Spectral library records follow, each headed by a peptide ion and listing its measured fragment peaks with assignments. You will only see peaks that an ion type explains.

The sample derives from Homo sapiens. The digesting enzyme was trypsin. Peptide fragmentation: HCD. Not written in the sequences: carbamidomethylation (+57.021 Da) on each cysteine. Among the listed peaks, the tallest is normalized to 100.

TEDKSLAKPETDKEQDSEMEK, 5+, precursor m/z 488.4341
- 129.103 | 100% [y1-H2O]
- 130.087 | 13% [y1-NH3]
- 147.114 | 27% [y1]
- 173.130 | 16% [internal-SL-CO]
- 199.109 | 5% [internal-PE-CO]
- 200.141 | 14% [internal-AK]
- 201.125 | 4% [internal-SL]
- 203.104 | 31% [a2]
- 227.104 | 11% [internal-PE]
- 231.099 | 16% [b2]
- 244.131 | 12% [internal-DK]
- 258.147 | 17% [y2-H2O]
- 276.157 | 6% [y2]
- 318.132 | 51% [a3]
- 407.199 | 21% [y3]
- 484.829 | 4% [precursor-H2O(5+)]
- 485.032 | 11% [precursor-NH3(5+)]
- 485.235 | 18% [precursor-NH3(5+) M+1]
- 522.563 | 42% [y13(3+)]
- 536.243 | 12% [y4]
- 565.259 | 5% [y14(3+)]
- 588.940 | 15% [y15(3+)]
- 623.278 | 19% [y5]
- 626.635 | 13% [y16(3+)]
- 655.643 | 29% [y17(3+)]
- 670.292 | 16% [y11(2+)]
- 725.804 | 4% [y12-H2O(2+)]
- 734.816 | 4% [y12(2+)]
- 738.305 | 12% [y6]
- 745.376 | 5% [b7]
- 774.334 | 6% [y13-H2O(2+)]
- 774.836 | 13% [y13-NH3(2+)]
- 783.340 | 68% [y13(2+)]
- 866.367 | 5% [y7]
- 995.403 | 5% [y8]
Est. probability: 99%

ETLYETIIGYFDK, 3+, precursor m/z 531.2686
- 102.056 | 7% [a1]
- 120.081 | 29% [imm(F)]
- 129.102 | 14% [y1-H2O]
- 130.087 | 10% [y1-NH3]
- 136.076 | 66% [imm(Y)]
- 143.118 | 3% [internal-IG-CO]
- 147.113 | 20% [y1]
- 171.113 | 2% [internal-IG]
- 187.145 | 10% [internal-TL-CO]
- 193.097 | 13% [internal-GY-CO]
- 197.129 | 4% [internal-TL-H2O]
- 203.104 | 3% [a2]
- 213.087 | 16% [b2-H2O]
- 215.139 | 7% [internal-TL]
- 221.093 | 9% [internal-GY]
- 231.098 | 3% [b2]
- 244.130 | 4% [y2-H2O]
- 249.161 | 8% [internal-LY-CO]
- 262.140 | 34% [y2]
- 263.103 | 3% [internal-FD]
- 265.119 | 4% [internal-YE-CO]
- 277.155 | 4% [internal-LY]
- 293.113 | 14% [internal-YE]
- 326.171 | 18% [b3-H2O]
- 334.176 | 8% [internal-IGY]
- 344.182 | 12% [b3]
- 368.161 | 3% [internal-GYF]
- 376.150 | 18% [internal-YET-H2O]
- 394.160 | 9% [internal-YET]
- 409.208 | 39% [y3]
- 479.252 | 3% [a4]
- 489.233 | 17% [b4-H2O]
- 507.246 | 11% [b4]
- 572.271 | 21% [y4]
- 618.276 | 4% [b5-H2O]
- 629.293 | 100% [y5]
- 719.322 | 13% [b6-H2O]
- 742.377 | 59% [y6]
- 855.458 | 3% [y7]
- 956.510 | 3% [y8]
Est. probability: 99%

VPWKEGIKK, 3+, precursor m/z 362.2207
- 129.102 | 39% [y1-H2O]
- 130.086 | 11% [y1-NH3]
- 147.113 | 17% [y1]
- 159.091 | 12% [imm(W)]
- 169.133 | 5% [a2]
- 197.128 | 3% [b2]
- 223.159 | 4% [y4(2+)]
- 256.144 | 24% [internal-PW-CO]
- 257.197 | 4% [y2-H2O]
- 258.145 | 1% [internal-KE]
- 275.207 | 8% [y2]
- 278.676 | 2% [y5-H2O(2+)]
- 284.139 | 25% [internal-PW]
- 315.181 | 4% [internal-WK]
- 329.199 | 83% [y8(3+)]
- 343.215 | 1% [y6-NH3(2+)]
- 351.728 | 4% [y6(2+)]
- 412.234 | 5% [internal-PWK]
- 428.248 | 6% [internal-KEGI]
- 435.763 | 4% [y7-H2O(2+)]
- 436.256 | 10% [y7-NH3(2+)]
- 444.223 | 3% [internal-WKE]
- 444.768 | 33% [y7(2+)]
- 445.315 | 8% [y4]
- 484.292 | 13% [y8-H2O(2+)]
- 493.294 | 100% [y8(2+)]
- 541.277 | 4% [internal-PWKE]
- 556.345 | 15% [y5-H2O]
- 574.356 | 22% [y5]
- 598.296 | 3% [internal-PWKEG]
- 684.441 | 5% [y6-H2O]
- 702.450 | 41% [y6]
- 711.379 | 9% [internal-PWKEGI]
- 888.528 | 23% [y7]
Est. probability: 99%

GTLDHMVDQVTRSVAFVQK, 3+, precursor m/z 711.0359
- 101.071 | 40% [imm(Q)]
- 110.072 | 57% [imm(H)]
- 120.081 | 99% [imm(F)]
- 129.102 | 100% [y1-H2O]
- 130.086 | 56% [y1-NH3]
- 147.113 | 96% [y1]
- 173.129 | 18% [internal-VT-CO]
- 187.108 | 17% [internal-SV]
- 187.144 | 15% [internal-TL-CO]
- 197.129 | 13% [internal-TL-H2O]
- 200.140 | 14% [internal-QV-CO]
- 201.124 | 13% [internal-VT]
- 215.139 | 26% [internal-TL]
- 228.134 | 17% [internal-QV]
- 257.160 | 32% [y2-H2O]
- 258.144 | 55% [y2-NH3]
- 275.172 | 25% [y2]
- 496.252 | 17% [a5]
- 524.248 | 16% [b5]
- 631.864 | 22% [y11(2+)]
- 655.291 | 16% [b6]
- 689.383 | 15% [y12(2+)]
- 705.035 | 26% [precursor-H2O(3+)]
- 705.368 | 54% [precursor-NH3(3+)]
- 738.911 | 17% [y13(2+)]
- 754.356 | 16% [b7]
- 761.375 | 14% [b14-H2O(2+)]
- 770.382 | 21% [b14(2+)]
- 796.898 | 15% [b15-H2O(2+)]
- 797.389 | 13% [b15-NH3(2+)]
- 804.428 | 34% [y14(2+)]
- 805.902 | 77% [b15(2+)]
- 806.402 | 85% [b15(2+) M+1]
- 869.375 | 22% [b8]
- 872.955 | 24% [y15(2+)]
- 879.434 | 73% [b16(2+)]
- 928.972 | 27% [b17(2+)]
Est. probability: 99%